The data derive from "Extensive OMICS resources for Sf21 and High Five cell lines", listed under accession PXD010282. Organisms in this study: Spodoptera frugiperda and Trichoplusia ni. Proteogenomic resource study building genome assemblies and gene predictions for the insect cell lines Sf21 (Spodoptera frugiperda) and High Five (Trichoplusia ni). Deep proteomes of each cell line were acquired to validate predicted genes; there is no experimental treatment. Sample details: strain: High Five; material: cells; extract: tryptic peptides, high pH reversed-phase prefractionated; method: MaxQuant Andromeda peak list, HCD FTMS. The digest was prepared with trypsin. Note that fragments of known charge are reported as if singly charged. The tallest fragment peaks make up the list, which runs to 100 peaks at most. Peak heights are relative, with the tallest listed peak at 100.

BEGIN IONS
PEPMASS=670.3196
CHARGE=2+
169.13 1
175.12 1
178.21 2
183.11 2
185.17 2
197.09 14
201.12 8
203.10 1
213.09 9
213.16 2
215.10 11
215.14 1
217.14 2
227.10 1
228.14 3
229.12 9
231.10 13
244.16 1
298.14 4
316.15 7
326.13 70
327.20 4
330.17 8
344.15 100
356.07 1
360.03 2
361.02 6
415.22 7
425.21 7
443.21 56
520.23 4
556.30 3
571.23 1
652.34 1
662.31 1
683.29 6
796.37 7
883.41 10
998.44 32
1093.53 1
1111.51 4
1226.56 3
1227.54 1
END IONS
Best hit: LDIN(deam)SLYC(cam)ANR
Posterior probability: 99%
Modified residues: deamidation on N4 and carbamidomethylation on C8
Elemental formula: C56H90N16O20S
Matched intensity: 20%
Bonds covered: 8 of 10
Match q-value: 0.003
Residues whose order the peaks leave open: C8-N10
Fragment annotation: y1 = 175.12, y4 = 520.23, y5 = 683.29, y6 = 796.37, y7 = 883.41, y8 = 998.44, y9 = 1111.51, y10 = 1226.56, b2 = 229.12, a2 = 201.12